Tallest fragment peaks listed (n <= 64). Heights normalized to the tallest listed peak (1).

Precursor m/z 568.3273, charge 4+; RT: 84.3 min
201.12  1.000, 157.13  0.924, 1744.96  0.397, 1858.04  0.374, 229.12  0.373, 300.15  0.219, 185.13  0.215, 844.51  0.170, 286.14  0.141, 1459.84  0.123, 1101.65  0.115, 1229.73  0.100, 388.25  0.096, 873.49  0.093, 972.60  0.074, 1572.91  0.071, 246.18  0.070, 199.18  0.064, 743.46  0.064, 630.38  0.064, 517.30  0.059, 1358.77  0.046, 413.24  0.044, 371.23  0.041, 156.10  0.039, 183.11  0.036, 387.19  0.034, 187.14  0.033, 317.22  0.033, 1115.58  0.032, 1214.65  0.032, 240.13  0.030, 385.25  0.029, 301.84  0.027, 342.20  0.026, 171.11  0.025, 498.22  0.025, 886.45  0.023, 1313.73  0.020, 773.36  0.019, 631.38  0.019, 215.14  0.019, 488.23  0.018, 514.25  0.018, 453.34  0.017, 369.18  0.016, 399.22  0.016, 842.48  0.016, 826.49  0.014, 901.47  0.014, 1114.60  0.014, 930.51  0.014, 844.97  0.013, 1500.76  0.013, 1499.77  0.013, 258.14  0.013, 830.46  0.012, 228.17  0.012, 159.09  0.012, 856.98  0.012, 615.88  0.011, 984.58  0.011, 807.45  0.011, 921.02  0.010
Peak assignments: 246.18 y2 | 317.22 y3 | 388.25 y4 | 517.30 y5 | 630.38 y6 | 743.46 y7 | 844.51 y8 | 972.60 y9 | 1101.65 y10 | 1229.73 y11 | 1358.77 y12 | 1459.84 y13 | 1572.91 y14 | 1744.96 y16 | 1858.04 y17 | 185.13 b2 | 300.15 b3 | 413.24 b4 | 371.23 y4-NH3 | 826.49 y8-H2O | 921.02 y17-NH3(2+) | 157.13 a2 | 171.11 int(LG) | 187.14 int(IT-CO) | 201.12 int(ID-CO) | 215.14 int(IT) | 229.12 int(ID) | 240.13 int(EK-H2O) | 258.14 int(EK) | 286.14 int(LGD) | 342.20 int(IDI) | 369.18 int(EKE-H2O) | 387.19 int(EKE) | 399.22 int(DILG) | 488.23 int(TEKE)
Possible peptides: {"AIDILGDITEKEKTLLEAAVK": 0.99}
Modifications: none | Formula: C101H176N24O34 | Backbone bonds with an ion: 17 of 20 | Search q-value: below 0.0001 | Protein match: Malate dehydrogenase (SMACR_07106, A0A8S8ZPP0) | Species: Sordaria macrospora | Order taken from the database: A1-I2, G6-D7, V20-K21

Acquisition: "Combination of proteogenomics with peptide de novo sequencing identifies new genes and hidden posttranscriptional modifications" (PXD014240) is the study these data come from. Taxon: Sordaria macrospora. The peptides result from digestion with trypsin.